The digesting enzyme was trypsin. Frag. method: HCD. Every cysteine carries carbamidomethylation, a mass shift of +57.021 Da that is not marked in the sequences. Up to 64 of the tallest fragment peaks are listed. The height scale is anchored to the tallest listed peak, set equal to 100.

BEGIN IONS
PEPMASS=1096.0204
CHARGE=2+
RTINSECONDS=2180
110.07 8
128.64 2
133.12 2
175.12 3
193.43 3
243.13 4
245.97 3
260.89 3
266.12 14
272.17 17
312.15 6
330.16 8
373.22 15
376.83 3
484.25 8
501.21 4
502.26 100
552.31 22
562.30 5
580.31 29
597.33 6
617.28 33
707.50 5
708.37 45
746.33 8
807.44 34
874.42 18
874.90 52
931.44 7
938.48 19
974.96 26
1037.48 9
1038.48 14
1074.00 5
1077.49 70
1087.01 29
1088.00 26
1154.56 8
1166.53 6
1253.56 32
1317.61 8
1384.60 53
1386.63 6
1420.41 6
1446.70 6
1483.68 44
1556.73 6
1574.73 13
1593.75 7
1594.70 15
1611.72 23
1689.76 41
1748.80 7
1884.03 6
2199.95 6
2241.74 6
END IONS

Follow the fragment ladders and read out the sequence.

The uncharged mass of the precursor at m/z 1096.0204 (2+) is 2190.026 Da.

y ladder from the C-terminus, baseline water + proton = 19.018:
y1 175.12: +156.10 = R
y2 272.17: +97.05 = P
y3 373.22: +101.05 = T
y4 502.26: +129.04 = E
y5 617.28: +115.02 = maybe D
y6 746.33: +129.05 = E
y7 874.42: +128.09 = K
y8 1037.48: +163.06 = Y
y9 1166.53: +129.05 = E
y10 1253.56: +87.03 = S
y11 1384.60: +131.04 = M
y12 1483.68: +99.08 = V
y13 1611.72: +128.04 = Q
Whole peptide (MH+) minus the last y ion: 579.31 = a gap, left open

b series, reading in from the N-terminus, initial value a proton (1.007):
b2 243.13: +242.12 = a gap that could be E + L/I, or K + N
b3 330.16: +87.03 = S
b5 580.31: +250.15 = a gap that could be H + L/I
b6 708.37: +128.06 = Q
b7 807.44: +99.07 = V
b8 938.48: +131.04 = M
b10 1154.56: +216.08 = a gap that could be D + T, or E + S
b11 1317.61: +163.05 = Y
b13 1574.73: +257.12 = a gap that could be A + W, or E + K, or E + Q
b14 1689.76: +115.03 = maybe D

These steps get as far as [242.12 Da]S[250.15 Da]QVMSEYKE[115.03 Da]ETPR, leaving the gaps open.

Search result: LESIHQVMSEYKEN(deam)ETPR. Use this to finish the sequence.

242.12 Da is LE, whose residues add up to 242.127.
250.15 Da is IH, whose residues add up to 250.143.
115.03 Da is N(deam), whose residues add up to 115.027.
Its calculated mass is 2190.026 Da, and the precursor gives 2190.026.

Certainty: high, 99%
Annotation:
- 110.07: immonium H
- 175.12: y1
- 243.13: b2
- 266.12: internal-HQ
- 272.17: y2
- 312.15: b3-H2O
- 330.16: b3
- 373.22: y3
- 484.25: y4-H2O
- 502.26: y4
- 552.31: a5
- 562.30: b5-H2O
- 580.31: b5
- 617.28: y5
- 708.37: b6
- 746.33: y6
- 807.44: b7
- 874.42: y7
- 874.90: y14 2+
- 931.44: y15 2+
- 938.48: b8
- 974.96: y16 2+
- 1037.48: y8
- 1087.01: prec-H2O 2+
- 1154.56: b10
- 1166.53: y9
- 1253.56: y10
- 1317.61: b11
- 1384.60: y11
- 1483.68: y12
- 1556.73: b13-H2O
- 1574.73: b13
- 1593.75: y13-H2O
- 1594.70: y13-NH3
- 1611.72: y13
- 1689.76: b14
- 1748.80: y14